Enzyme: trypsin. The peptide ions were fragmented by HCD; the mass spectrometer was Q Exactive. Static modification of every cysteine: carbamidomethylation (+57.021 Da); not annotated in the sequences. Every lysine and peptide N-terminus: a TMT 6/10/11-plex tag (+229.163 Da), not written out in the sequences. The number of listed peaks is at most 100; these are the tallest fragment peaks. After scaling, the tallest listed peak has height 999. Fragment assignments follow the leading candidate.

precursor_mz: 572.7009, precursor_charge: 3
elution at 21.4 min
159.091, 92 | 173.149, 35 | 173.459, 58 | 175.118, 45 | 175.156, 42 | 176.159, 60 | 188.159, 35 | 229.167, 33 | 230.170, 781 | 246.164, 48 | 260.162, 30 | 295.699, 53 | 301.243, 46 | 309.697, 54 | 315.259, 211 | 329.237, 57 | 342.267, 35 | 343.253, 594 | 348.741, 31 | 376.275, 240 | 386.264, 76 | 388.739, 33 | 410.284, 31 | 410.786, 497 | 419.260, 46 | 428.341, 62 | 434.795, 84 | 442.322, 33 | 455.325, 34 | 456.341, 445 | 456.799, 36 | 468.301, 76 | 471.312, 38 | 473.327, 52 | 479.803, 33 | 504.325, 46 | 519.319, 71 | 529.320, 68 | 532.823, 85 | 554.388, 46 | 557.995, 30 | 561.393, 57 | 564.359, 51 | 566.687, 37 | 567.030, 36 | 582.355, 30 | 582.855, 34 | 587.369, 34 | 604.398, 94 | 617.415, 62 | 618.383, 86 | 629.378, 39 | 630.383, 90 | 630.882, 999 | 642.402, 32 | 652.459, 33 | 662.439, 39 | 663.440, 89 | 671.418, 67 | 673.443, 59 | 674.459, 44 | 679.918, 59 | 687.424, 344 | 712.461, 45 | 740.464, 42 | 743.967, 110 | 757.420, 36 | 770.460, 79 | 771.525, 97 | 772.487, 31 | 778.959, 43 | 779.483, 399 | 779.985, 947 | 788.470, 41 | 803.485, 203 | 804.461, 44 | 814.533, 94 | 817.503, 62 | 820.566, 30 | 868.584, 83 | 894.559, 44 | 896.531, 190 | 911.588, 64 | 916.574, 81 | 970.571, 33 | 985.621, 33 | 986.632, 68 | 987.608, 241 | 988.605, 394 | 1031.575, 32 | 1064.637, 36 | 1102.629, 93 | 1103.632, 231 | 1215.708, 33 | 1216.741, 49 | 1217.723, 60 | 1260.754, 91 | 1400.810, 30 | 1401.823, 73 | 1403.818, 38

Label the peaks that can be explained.
y1 +K 376.28
y3 +SK 820.57
y3^2 410.79
y4^2 +D 468.30
y5 +E 1064.64
y5^2 532.82
y6^2 +V 582.36
y7 +P 1260.75
y7^2 630.88
y8^2 +I 687.42
b1 +I 343.25
b2 +I 456.34
b4 +PV 652.46
b6 +ED 896.53
a1 315.26
a2 428.34
precursor-17^3 567.03
intact tag 230.17
y6^2 M+1 582.86

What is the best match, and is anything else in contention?
- IIPVEDSKK (0.99)

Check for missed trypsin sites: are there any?
1 altogether: after K8.

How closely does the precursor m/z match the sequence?
theoretical_mz=572.7007; error=+0.4 ppm.

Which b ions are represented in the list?
b1, b2, b4 and b6.